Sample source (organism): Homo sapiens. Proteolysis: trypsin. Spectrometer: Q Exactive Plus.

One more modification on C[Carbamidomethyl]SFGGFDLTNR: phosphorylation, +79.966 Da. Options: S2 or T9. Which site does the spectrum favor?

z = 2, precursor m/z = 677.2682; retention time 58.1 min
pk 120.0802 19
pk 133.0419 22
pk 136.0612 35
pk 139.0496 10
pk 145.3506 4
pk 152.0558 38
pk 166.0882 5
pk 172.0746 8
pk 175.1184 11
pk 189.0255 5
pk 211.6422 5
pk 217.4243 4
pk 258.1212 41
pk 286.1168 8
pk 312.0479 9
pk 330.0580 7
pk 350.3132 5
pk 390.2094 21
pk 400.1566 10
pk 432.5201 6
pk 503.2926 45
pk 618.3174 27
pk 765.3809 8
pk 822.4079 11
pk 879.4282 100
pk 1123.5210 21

ion(s): y4 at 503.2926, y5 at 618.3174 and y8 at 879.4282 | fits: S2 | does not fit: T9. S2 is the site: C[Carbamidomethyl]S[Phospho]FGGFDLTNR.

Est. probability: 99%
Labelled peaks: 120.08 [imm(F)]; 133.04 [a1]; 175.12 [y1]; 390.21 [y3]; 503.29 [y4]; 618.32 [y5]; 765.38 [y6]; 822.41 [y7]; 879.43 [y8]